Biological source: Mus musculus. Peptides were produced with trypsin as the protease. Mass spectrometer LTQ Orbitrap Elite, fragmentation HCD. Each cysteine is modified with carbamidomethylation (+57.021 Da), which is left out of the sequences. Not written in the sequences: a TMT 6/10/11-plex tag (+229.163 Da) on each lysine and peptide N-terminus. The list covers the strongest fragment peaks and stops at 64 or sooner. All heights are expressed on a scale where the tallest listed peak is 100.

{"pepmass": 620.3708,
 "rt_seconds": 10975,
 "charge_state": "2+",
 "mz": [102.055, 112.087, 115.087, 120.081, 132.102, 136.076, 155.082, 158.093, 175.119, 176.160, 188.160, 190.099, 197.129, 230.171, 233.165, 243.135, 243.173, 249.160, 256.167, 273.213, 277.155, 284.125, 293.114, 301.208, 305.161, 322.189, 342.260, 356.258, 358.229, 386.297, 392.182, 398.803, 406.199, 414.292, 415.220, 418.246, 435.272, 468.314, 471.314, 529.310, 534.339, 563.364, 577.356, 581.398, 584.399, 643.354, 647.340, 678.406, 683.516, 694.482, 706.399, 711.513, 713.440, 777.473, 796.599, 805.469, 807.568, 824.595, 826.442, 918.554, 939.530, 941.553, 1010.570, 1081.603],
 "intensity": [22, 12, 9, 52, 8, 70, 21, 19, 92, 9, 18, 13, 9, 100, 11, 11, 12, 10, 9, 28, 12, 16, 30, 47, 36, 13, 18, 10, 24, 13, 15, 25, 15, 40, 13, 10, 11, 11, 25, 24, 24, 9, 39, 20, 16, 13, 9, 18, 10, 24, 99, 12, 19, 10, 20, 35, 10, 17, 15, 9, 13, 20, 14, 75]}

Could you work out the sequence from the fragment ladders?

The uncharged mass of the precursor at m/z 620.3708 (2+) is 1238.727 Da.

From a start of water plus a proton (19.018), the y ions read from the C-terminal end:
y1 175.119: +156.101 = R
y2 322.189: +147.070 = F
y3 435.272: +113.083 = L/I
y4 534.339: +99.067 = V
y6 826.442: +292.103 = a mass that would fit E + Y
y7 939.530: +113.088 = L/I
Gap between the last y ion and the whole peptide (MH+): 300.20 = A with the terminal +229.16

The b ions, taken from the N-terminus, build up from a proton (1.007):
b1 301.208: +300.201 = A with the terminal +229.16
b2 414.292: +113.084 = L/I
b3 577.356: +163.064 = Y
b4 706.399: +129.043 = E
b5 805.469: +99.070 = V
b6 918.554: +113.085 = L/I
The last b ion falls 303.17 short of MH+ minus water, which corresponds to a mass that would fit F + R

The peptide comes out as AIYEVLFR, calculated mass 1238.723 Da. The masses do not tell L from I, so that choice is not read from the ladders.

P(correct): 99%
Marked peaks: [(102.055, "immonium E"), (112.087, "immonium R-17"), (120.081, "immonium F"), (136.076, "immonium Y"), (158.093, "y1-17"), (175.119, "y1"), (230.171, "whole tag"), (249.160, "internal-IY-28"), (273.213, "a1"), (277.155, "internal-IY"), (293.114, "internal-YE"), (301.208, "b1"), (305.161, "y2-17"), (322.189, "y2"), (386.297, "a2"), (392.182, "internal-YEV"), (406.199, "internal-IYE"), (414.292, "b2"), (418.246, "y3-17"), (435.272, "y3"), (534.339, "y4"), (577.356, "b3"), (678.406, "a4"), (706.399, "b4"), (777.473, "a5"), (805.469, "b5"), (826.442, "y6"), (918.554, "b6"), (939.530, "y7")]